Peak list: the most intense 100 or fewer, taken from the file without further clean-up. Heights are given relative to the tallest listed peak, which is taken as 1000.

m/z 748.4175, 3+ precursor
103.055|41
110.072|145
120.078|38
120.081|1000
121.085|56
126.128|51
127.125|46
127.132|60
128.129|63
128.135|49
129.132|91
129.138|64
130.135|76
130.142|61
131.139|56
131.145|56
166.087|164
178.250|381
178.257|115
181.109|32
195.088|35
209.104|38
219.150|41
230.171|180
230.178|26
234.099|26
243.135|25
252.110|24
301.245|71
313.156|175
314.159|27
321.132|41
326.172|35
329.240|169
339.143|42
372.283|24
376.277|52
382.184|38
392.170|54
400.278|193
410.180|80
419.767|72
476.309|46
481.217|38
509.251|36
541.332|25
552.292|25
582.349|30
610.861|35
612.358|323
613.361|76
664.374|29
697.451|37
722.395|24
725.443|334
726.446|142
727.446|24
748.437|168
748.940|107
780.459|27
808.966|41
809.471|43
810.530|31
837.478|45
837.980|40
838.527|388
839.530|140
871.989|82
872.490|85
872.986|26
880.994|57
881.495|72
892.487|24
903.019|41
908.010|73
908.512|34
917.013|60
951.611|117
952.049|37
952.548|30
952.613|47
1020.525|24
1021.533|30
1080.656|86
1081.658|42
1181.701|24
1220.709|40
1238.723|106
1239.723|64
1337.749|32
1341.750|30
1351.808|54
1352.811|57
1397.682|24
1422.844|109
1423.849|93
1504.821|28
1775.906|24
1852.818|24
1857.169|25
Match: (tmt)-VAPDLIIETGIAHGGSAVFF 99%
Calculated monoisotopic mass: 2242.2201 Da
Backbone bonds with an ion: 17 of 19
Peaks accounted for: imm(H) 110.072, imm(F) 120.081, imm(F) 13C 121.085, reporter ion 126.128, reporter ion 127.125, reporter ion 127.132, reporter ion 128.129, reporter ion 128.135, reporter ion 129.132, reporter ion 129.138, reporter ion 130.135, reporter ion 130.142, reporter ion 131.139, reporter ion 131.145, y1 166.087, AH-CO internal 181.109, HG internal 195.088, AH internal 209.104, whole tag 230.171, IE internal 243.135, HGG internal 252.110, a1 301.245, y2 313.156, y2 13C 314.159, PDL internal 326.172, b1 329.240, HGGS internal 339.143, a2 372.283, b2 400.278, b4 612.358, b4 13C 613.361, a5 697.451, b5 725.443, b5 13C 726.446, b5 13C2 727.446, b13^2 780.459, b14^2 808.966, b14^2 13C 809.471, a6 810.530, b15^2 837.478, b15^2 13C 837.980, b6 838.527, b6 13C 839.530, b16-H2O^2 871.989, b16-H2O^2 13C 872.490, b16-H2O^2 13C2 872.986, b16^2 880.994, b16^2 13C 881.495, b7 951.611, b7 13C 952.613, b8 1080.656, b8 13C 1081.658, b9 1181.701, b10-H2O 1220.709, b10 1238.723, b10 13C 1239.723, b11 1351.808, b11 13C 1352.811, b12 1422.844, b12 13C 1423.849

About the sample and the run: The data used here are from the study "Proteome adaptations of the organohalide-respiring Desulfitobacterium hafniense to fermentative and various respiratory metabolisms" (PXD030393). Sample species: Desulfitobacterium hafniense DCB-2. Conditions of this sample: strain: DCB-2; material: cells; extract: OFF-Gel peptide fraction; fraction: 02. Digestion enzyme: trypsin. Data were collected with HCD fragmentation on Orbitrap Fusion Lumos.